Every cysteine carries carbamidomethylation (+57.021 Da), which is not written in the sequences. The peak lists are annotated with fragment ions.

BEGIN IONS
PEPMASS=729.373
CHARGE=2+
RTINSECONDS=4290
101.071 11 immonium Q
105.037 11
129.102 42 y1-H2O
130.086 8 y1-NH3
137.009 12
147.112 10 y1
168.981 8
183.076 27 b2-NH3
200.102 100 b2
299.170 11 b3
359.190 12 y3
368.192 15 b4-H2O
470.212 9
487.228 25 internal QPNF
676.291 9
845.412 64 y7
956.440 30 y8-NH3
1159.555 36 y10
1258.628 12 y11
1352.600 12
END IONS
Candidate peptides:
- AQVSVQPNFQPDK [strong, 90%]
Modified residues: none
Backbone bonds with an ion: 5 of 12
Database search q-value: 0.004
Neutral mass: 1456.731 Da
Cleavage: one end was not made by the enzyme
Order not fixed by the main ion series: A1-Q2, S4-Q6, P7-Q10, P11-D12

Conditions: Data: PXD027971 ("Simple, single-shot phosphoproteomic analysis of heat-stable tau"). Species in the dataset: Macaca mulatta and Rattus norvegicus. For digestion, trypsin was used. Which instrument? Q Exactive.